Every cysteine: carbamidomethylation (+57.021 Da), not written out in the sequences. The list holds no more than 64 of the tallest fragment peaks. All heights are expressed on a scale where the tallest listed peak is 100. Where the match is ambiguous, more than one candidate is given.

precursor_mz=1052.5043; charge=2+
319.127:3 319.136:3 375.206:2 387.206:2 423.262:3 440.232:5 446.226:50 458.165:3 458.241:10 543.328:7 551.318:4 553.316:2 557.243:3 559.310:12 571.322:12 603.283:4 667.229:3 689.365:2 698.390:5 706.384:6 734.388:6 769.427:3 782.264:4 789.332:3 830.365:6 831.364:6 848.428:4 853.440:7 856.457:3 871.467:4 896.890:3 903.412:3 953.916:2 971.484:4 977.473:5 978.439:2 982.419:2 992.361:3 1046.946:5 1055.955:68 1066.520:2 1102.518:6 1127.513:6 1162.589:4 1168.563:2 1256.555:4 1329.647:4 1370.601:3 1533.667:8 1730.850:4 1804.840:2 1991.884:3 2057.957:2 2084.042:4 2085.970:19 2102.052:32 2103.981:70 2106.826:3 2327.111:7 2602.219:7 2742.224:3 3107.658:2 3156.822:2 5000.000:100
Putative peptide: IWSAIYNENCFFLPDSK 99%
Precursor error: +8.0 ppm; Cleavages seen: 11 of 16; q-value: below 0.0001; Observed mass: 2102.994 Da
Peak identities: 446.226 y(4), 559.310 y(5), 706.384 y(6), 853.440 y(7), 1127.513 y(9), 1256.555 y(10), 1370.601 y(11), 1533.667 y(12), 1804.840 y(15), 387.206 b(3), 458.241 b(4), 571.322 b(5), 734.388 b(6), 848.428 b(7), 977.473 b(8), 440.232 b(4)-H2O, 553.316 b(5)-H2O, 543.328 a(5), 2103.981 p

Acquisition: The biological source of the sample is Adineta vaga. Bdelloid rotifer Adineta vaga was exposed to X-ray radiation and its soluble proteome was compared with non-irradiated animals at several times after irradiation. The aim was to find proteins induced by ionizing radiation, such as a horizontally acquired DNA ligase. Sample details: material: whole animal soluble protein extract. Digestion was done with trypsin. Tandem mass spectra were obtained on timsTOF Pro.